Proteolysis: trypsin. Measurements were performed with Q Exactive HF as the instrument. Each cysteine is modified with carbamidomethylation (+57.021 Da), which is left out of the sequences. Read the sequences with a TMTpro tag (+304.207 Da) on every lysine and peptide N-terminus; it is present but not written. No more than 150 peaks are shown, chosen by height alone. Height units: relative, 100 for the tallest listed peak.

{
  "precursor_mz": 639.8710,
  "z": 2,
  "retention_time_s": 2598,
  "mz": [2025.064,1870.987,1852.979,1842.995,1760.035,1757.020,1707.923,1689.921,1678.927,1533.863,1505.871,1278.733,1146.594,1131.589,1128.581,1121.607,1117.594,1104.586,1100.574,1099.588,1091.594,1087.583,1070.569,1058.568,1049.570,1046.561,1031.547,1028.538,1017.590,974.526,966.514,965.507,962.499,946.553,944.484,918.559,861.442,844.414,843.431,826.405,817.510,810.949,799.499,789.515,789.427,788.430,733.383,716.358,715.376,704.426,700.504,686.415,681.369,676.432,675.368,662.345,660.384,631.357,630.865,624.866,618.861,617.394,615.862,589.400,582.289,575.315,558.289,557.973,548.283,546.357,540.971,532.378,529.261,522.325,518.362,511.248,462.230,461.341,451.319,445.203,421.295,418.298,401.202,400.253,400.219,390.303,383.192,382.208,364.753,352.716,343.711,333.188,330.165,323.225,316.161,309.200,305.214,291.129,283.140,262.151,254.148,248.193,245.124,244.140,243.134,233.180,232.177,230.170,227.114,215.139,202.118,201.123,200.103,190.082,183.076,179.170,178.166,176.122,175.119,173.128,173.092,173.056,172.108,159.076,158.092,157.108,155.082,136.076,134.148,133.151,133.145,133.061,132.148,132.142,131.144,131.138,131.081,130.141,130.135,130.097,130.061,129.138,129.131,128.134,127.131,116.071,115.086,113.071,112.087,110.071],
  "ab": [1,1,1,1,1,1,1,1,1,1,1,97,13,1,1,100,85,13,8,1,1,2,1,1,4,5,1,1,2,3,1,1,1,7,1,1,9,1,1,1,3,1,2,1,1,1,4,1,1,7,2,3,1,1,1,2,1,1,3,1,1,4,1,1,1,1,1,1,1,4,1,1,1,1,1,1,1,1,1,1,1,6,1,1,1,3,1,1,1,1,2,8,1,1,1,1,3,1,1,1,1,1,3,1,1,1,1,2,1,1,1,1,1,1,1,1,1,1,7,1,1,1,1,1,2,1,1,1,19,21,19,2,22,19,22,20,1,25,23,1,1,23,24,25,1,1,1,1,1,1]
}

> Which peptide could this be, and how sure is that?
{"LQASIEASR": "near certain, 99%"}

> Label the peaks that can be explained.
112.087 -> imm R-NH3, 127.131 -> reporter, 128.134 -> reporter, 129.131 -> reporter, 129.138 -> reporter, 130.135 -> reporter, 130.141 -> reporter, 131.138 -> reporter, 131.144 -> reporter, 132.142 -> reporter, 132.148 -> reporter, 133.145 -> reporter, 133.151 -> reporter, 134.148 -> reporter, 157.108 -> y1-H2O, 158.092 -> y1-NH3, 175.119 -> y1, 176.122 -> y1 isotope, 244.140 -> y2-H2O, 245.124 -> y2-NH3, 262.151 -> y2, 305.214 -> tag ion, 316.161 -> y3-NH3, 333.188 -> y3, 390.303 -> a1, 418.298 -> b1, 445.203 -> y4-NH3, 462.230 -> y4, 518.362 -> a2, 546.357 -> b2, 558.289 -> y5-NH3, 575.315 -> y5, 589.400 -> a3, 617.394 -> b3, 630.865 -> parent-H2O^2+, 631.357 -> parent-NH3^2+, 662.345 -> y6, 676.432 -> a4, 686.415 -> b4-H2O, 704.426 -> b4, 715.376 -> y7-H2O, 716.358 -> y7-NH3, 733.383 -> y7, 789.515 -> a5, 799.499 -> b5-H2O, 817.510 -> b5, 843.431 -> y8-H2O, 844.414 -> y8-NH3, 861.442 -> y8, 918.559 -> a6, 946.553 -> b6, 1017.590 -> b7, 1278.733 -> parent

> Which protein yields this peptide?
Inverted formin 2 (Inf2, A0ABK0LVR6), residues 916 to 924 (other genes whose proteins hold it: 1).

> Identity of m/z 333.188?
m/z 333.188: y3, the last 3 residues (ASR), charge 1+.

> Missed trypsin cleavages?
No, none.

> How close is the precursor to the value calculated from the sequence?
The mass error is +0.8 ppm, as the calculated m/z is 639.8705.